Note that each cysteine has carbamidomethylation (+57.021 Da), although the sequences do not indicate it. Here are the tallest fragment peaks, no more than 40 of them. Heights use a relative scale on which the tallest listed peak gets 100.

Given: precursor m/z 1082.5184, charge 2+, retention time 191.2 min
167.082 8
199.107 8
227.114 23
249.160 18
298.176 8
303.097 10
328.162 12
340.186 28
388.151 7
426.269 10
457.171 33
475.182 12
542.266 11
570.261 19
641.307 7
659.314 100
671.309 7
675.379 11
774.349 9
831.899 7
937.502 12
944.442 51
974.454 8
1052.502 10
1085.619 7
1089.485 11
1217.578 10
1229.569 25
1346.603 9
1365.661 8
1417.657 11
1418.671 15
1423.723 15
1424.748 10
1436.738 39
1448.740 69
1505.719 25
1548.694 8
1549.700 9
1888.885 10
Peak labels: 227.114 [y(2)], 328.162 [y(3)], 659.314 [y(6)], 774.349 [y(7)], 974.454 [y(9)], 1089.485 [y(10)], 1217.578 [y(11)], 1417.657 [y(13)], 1548.694 [y(14)], 944.442 [y(17) 2+], 1505.719 [b(13)], 641.307 [y(6)-H2O], 249.160 [a(2)], 340.186 [internal LPE], 542.266 [internal PELMA], 671.309 [internal PELMAE], 1418.671 [y(13) M+1], 1549.700 [y(14) M+1]
Sequence: YLPELMAEKDSLDPSFTHA
Confidence: firm, 99%
Next best: nothing close
Modified residues: none | Formula: C97H146N22O32S | Calculated monoisotopic mass: 2163.0194 Da | Cleavages seen: 10 of 18 | Stretches of unproven order: Y1-L2, P3-L5, A7-E8, S11-L12, P14-F16, H18-A19

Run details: Species of origin: Homo sapiens. Conditions of this sample: material: peripheral blood mononuclear cell nuclear extract; treatment: none (nuclear proteome); extract: nuclear extract, FASP digest; method: label-free, UPS2 spike-in. The spectra were recorded with HCD fragmentation.